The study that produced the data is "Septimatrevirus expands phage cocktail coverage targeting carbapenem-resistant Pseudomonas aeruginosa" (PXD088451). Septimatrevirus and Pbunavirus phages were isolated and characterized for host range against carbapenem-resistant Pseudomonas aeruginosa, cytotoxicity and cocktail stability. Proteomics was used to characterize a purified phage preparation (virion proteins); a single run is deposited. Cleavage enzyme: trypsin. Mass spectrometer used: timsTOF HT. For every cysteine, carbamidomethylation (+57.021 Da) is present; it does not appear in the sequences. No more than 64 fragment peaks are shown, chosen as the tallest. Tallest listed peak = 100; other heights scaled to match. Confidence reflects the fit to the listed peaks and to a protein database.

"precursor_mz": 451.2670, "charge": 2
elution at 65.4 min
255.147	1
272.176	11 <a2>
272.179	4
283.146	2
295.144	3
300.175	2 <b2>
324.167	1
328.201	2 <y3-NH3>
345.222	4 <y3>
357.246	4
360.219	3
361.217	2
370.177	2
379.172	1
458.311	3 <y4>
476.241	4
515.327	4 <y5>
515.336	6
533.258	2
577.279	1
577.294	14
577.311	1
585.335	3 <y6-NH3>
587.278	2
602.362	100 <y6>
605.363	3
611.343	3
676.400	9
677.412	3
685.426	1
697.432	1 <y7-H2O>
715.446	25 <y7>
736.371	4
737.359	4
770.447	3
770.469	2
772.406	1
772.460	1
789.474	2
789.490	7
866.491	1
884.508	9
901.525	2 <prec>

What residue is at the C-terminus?
Arginine, symbol R.

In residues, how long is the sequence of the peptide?
Residue count: 8.

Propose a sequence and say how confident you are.
1. WISGILGR: confident

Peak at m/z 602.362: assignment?
You are looking at y6 at m/z 602.362, which corresponds to the last 6 residues (SGILGR), charge 1+.